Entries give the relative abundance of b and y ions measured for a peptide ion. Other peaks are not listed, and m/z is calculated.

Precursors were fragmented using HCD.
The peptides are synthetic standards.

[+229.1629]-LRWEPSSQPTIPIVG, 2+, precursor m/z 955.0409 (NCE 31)
(175.108,50) <y2>
(288.192,20) <y3>
(343.254,10) <b1>
(385.245,480) <y4>
(498.329,30) <y5>
(499.355,10) <b2>
(543.301,10) <b7++>
(607.330,290) <b8++>
(655.856,80) <b9++>
(696.429,30) <y7>
(706.380,999) <b10++>
(762.922,739) <b11++>
(811.449,140) <b12++>
(814.477,110) <b4>
(867.991,200) <b13++>
(917.525,70) <b14++>
(998.562,10) <b6>
(1085.594,30) <b7>
(1213.653,170) <b8>
(1411.753,70) <b10>
(1524.837,230) <b11>

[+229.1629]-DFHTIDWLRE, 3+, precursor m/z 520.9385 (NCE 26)
(315.166,683) <b3++>
(345.197,421) <b1>
(365.690,999) <b4++>
(417.246,105) <y3>
(422.232,158) <b5++>
(479.745,421) <b6++>
(492.266,315) <b2>
(603.325,421) <y4>
(608.809,210) <y9++>
(629.324,315) <b3>
(718.352,946) <y5>
(831.436,473) <y6>
(932.484,315) <y7>

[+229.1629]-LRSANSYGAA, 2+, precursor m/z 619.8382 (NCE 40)
(161.092,350) <y2>
(218.114,80) <y3>
(343.254,90) <b1>
(386.237,210) <b5++>
(429.753,539) <b6++>
(499.355,70) <b2>
(511.285,470) <b7++>
(539.796,999) <b8++>
(575.314,160) <b9++>
(657.424,50) <b4>
(771.467,180) <b5>
(858.500,260) <b6>
(896.422,30) <y9>
(1021.563,80) <b7>
(1078.584,160) <b8>

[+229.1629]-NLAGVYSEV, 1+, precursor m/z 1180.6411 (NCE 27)
(344.213,190) <b1>
(457.297,320) <b2>
(528.334,500) <b3>
(585.356,310) <b4>
(684.424,999) <b5>
(837.435,20) <y8>
(847.488,609) <b6>
(934.520,260) <b7>
(1063.562,430) <b8>

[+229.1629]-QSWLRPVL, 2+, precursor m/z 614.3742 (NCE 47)
(132.102,40) <y1>
(231.170,200) <y2>
(328.223,220) <y3>
(358.229,669) <b1>
(445.261,999) <b2>
(450.766,100) <b5++>
(484.324,100) <y4>
(499.293,20) <b6++>
(597.408,50) <y5>
(631.340,679) <b3>
(744.424,230) <b4>
(783.488,40) <y6>
(870.520,90) <y7>

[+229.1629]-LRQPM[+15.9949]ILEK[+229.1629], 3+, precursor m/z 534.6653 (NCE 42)
(250.181,440) <b2++>
(253.163,20) <y2++>
(309.705,10) <y3++>
(314.211,240) <b3++>
(343.254,130) <b1>
(362.737,140) <b4++>
(376.276,789) <y1>
(436.255,120) <b5++>
(492.797,40) <b6++>
(499.355,270) <b2>
(505.318,999) <y2>
(549.339,20) <b7++>
(613.860,20) <b8++>
(618.402,809) <y3>
(627.414,60) <b3>
(731.486,260) <y4>

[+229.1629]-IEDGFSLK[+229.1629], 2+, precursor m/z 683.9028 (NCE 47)
(343.254,789) <b1>
(376.276,869) <y1>
(472.297,400) <b2>
(489.360,250) <y2>
(576.392,300) <y3>
(587.324,999) <b3>
(644.345,460) <b4>
(723.460,60) <y4>
(780.482,300) <y5>
(791.414,250) <b5>
(878.446,180) <b6>
(895.509,50) <y6>
(991.530,40) <b7>
(1024.551,50) <y7>

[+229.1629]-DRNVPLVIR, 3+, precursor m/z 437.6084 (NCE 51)
(175.119,999) <y1>
(251.153,599) <b2++>
(288.203,120) <y2>
(308.174,470) <b3++>
(345.197,509) <b1>
(357.708,70) <b4++>
(387.271,130) <y3>
(406.235,150) <b5++>
(462.777,10) <b6++>
(500.355,100) <y4>
(597.408,100) <y5>
(615.341,40) <b3>
(714.410,10) <b4>

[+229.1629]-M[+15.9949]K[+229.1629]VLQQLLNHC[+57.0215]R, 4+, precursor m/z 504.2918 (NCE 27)
(175.119,70) <y1>
(236.608,98) <y3++>
(293.629,113) <y4++>
(335.150,113) <y2>
(350.171,98) <y5++>
(367.735,42) <b2++>
(406.713,56) <y6++>
(417.270,239) <b3++>
(470.743,28) <y7++>
(472.209,239) <y3>
(473.812,478) <b4++>
(537.841,633) <b5++>
(560.673,42) <b10+++>
(586.251,746) <y4>
(601.870,999) <b6++>
(658.412,506) <b7++>
(699.336,506) <y5>
(714.954,84) <b8++>
(771.976,56) <b9++>
(812.420,70) <y6>
(940.478,28) <y7>

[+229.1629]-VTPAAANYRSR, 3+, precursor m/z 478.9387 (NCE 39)
(175.119,584) <y1>
(262.151,170) <y2>
(291.161,117) <y4++>
(329.239,298) <b1>
(348.183,53) <y5++>
(383.701,64) <y6++>
(418.252,53) <y3>
(419.220,85) <y7++>
(430.286,999) <b2>
(454.738,42) <y8++>
(503.265,850) <y9++>
(553.789,617) <y10++>
(581.315,74) <y4>
(598.376,765) <b4>
(630.849,128) <b10++>
(669.413,425) <b5>
(695.358,53) <y5>
(740.450,85) <b6>
(766.395,64) <y6>
(837.433,64) <y7>
(854.493,64) <b7>
(908.470,32) <y8>
(1005.522,117) <y9>
(1106.570,21) <y10>

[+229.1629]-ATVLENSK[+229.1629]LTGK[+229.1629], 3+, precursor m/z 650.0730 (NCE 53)
(301.207,969) <b1>
(376.276,190) <y1>
(402.255,999) <b2>
(433.297,230) <y2>
(501.323,450) <b3>
(534.345,180) <y3>
(614.407,190) <b4>
(647.429,90) <y4>
(651.395,10) <b8++>
(743.450,110) <b5>
(857.493,60) <b6>
(944.525,30) <b7>

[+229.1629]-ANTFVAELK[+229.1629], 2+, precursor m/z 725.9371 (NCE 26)
(301.207,519) <b1>
(376.276,689) <y1>
(415.250,310) <b2>
(489.360,999) <y2>
(516.298,420) <b3>
(618.402,330) <y3>
(663.366,529) <b4>
(689.440,889) <y4>
(762.435,769) <b5>
(788.508,539) <y5>
(833.472,380) <b6>
(935.576,310) <y6>
(962.514,799) <b7>
(1036.624,180) <y7>
(1075.599,430) <b8>

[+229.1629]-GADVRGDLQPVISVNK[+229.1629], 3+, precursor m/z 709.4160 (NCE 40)
(287.192,70) <b1>
(358.229,90) <b2>
(364.716,60) <b5++>
(376.276,559) <y1>
(450.740,609) <b7++>
(473.256,999) <b3>
(490.319,500) <y2>
(507.283,100) <b8++>
(571.312,470) <b9++>
(572.324,180) <b4>
(589.387,190) <y3>
(619.838,390) <b10++>
(669.372,430) <b11++>
(676.419,619) <y4>
(725.914,90) <b12++>
(728.425,30) <b5>
(769.430,110) <b13++>
(789.503,330) <y5>
(818.965,50) <b14++>
(827.496,300) <y13++>
(888.572,80) <y6>
(900.474,180) <b7>
(985.624,380) <y7>
(1013.558,80) <b8>
(1141.616,170) <b9>
(1226.767,50) <y9>
(1337.737,50) <b11>
(1398.815,30) <y11>